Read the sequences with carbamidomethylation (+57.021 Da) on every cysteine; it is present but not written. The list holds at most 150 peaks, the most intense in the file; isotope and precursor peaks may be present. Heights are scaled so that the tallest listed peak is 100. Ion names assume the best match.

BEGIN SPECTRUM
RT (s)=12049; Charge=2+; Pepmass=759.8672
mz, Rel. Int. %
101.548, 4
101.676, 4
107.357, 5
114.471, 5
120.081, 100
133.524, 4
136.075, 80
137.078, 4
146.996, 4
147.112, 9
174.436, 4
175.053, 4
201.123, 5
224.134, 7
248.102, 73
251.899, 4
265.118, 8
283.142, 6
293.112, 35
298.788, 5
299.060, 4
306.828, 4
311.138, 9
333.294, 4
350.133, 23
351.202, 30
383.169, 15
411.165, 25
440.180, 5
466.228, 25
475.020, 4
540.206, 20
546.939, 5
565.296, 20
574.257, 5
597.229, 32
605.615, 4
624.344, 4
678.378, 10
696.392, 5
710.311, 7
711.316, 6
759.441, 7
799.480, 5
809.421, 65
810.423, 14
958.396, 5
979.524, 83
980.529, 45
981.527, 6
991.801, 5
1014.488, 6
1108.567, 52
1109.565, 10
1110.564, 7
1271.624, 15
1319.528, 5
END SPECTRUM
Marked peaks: 147.11 y1, 351.20 y3, 466.23 y4, 565.30 y5, 678.38 y6, 809.42 y7, 979.52 y9, 1108.57 y10, 1271.62 y11, 248.10 b2, 411.17 b3, 540.21 b4, 597.23 b5, 710.31 b6, 383.17 a3, 265.12 internal-YE-CO, 283.14 internal-FY-CO, 293.11 internal-YE, 311.14 internal-FY, 350.13 internal-YEG, 440.18 internal-FYE, 120.08 imm. F, 136.08 imm. Y, 137.08 imm. Y isotope, 711.32 b6 isotope, 810.42 y7 isotope, 980.53 y9 isotope, 981.53 y9 2nd isotope, 1109.57 y10 isotope, 1110.56 y10 2nd isotope
Call: (carb)-GFYEGIMLVDGFK (very high, 99%)
Modifications: carbamylation on the N-terminus
Molecular formula: C71H103N15O20S
Monoisotopic mass: 1517.7225 Da
Matched intensity: 87%
Bonds covered: 10 of 12
From protein: Leucine--tRNA ligase, cytoplasmic (LARS1, Q9P2J5)
Position in protein: 471-483

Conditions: Material from Homo sapiens was analysed. Sample conditions: material: cells; strain: 143B.TK- and its rho0 derivative (mixed); method: SILAC labelling, Q Exactive; silac mix: rho0 cells versus parental 143B.TK- cells; fraction: pH 6. enzyme=trypsin. Acquired with HCD fragmentation.